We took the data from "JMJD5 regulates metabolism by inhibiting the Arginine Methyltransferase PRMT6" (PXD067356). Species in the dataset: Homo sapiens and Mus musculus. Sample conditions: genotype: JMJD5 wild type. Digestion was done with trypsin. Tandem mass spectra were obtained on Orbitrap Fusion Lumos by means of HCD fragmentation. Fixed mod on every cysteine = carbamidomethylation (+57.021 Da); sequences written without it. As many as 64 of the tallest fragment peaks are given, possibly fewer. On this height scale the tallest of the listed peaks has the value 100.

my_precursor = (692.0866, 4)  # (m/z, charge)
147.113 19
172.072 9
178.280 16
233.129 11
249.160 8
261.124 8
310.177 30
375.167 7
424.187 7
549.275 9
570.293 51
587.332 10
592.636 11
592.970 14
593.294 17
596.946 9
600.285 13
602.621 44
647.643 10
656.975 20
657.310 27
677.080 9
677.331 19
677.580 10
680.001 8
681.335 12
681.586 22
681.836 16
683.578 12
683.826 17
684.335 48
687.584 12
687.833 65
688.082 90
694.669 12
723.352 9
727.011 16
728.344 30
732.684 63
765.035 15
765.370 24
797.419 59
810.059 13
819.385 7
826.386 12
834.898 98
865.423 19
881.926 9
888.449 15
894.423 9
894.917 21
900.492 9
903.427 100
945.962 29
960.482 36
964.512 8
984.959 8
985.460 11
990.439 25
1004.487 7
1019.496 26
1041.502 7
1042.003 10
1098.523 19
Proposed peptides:
1. [+43.0058]-QARNSQFDFLRFDHYLNPYYK, 85%
Calculated monoisotopic mass: 2764.3146 Da | Error: +1.0 ppm | Cleavages seen: 13 of 20 | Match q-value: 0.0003 | Measured neutral mass: 2764.317 Da | Stretches of unproven order: A2-S5, F9-D13
Fragment annotation:
147.113 19 <y(1)>
172.072 9 <b(1)>
178.280 16 <?>
233.129 11 <int(PY-CO)>
249.160 8 <?>
261.124 8 <int(PY)>
310.177 30 <y(2)>
375.167 7 <int(NPY)>
424.187 7 <int(PYY)>
549.275 9 <y(8)++>
570.293 51 <y(4)>
587.332 10 <?>
592.636 11 <y(13)+++>
592.970 14 <y(13)+++ M+1>
593.294 17 <?>
596.946 9 <?>
600.285 13 <b(5)>
602.621 44 <b(14)+++>
647.643 10 <?>
656.975 20 <b(15)+++>
657.310 27 <b(15)+++ M+1>
677.080 9 <?>
677.331 19 <?>
677.580 10 <?>
680.001 8 <y(15)+++>
681.335 12 <?>
681.586 22 <?>
681.836 16 <?>
683.578 12 <?>
683.826 17 <?>
684.335 48 <y(5)>
687.584 12 <p-H2O++++>
687.833 65 <p-NH3++++>
688.082 90 <p-NH3++++ M+1>
694.669 12 <b(16)+++>
723.352 9 <?>
727.011 16 <?>
728.344 30 <b(6)>
732.684 63 <b(17)+++>
765.035 15 <b(18)+++>
765.370 24 <b(18)+++ M+1>
797.419 59 <y(6)>
810.059 13 <?>
819.385 7 <b(19)+++>
826.386 12 <b(13)-NH3++>
834.898 98 <b(13)++>
865.423 19 <y(20)+++>
881.926 9 <?>
888.449 15 <y(13)++>
894.423 9 <b(14)-H2O++>
894.917 21 <b(14)-NH3++>
900.492 9 <?>
903.427 100 <b(14)++>
945.962 29 <y(14)++>
960.482 36 <y(7)>
964.512 8 <?>
984.959 8 <b(15)++>
985.460 11 <b(15)++ M+1>
990.439 25 <b(8)>
1004.487 7 <?>
1019.496 26 <y(15)++>
1041.502 7 <b(16)++>
1042.003 10 <b(16)++ M+1>
1098.523 19 <b(17)++>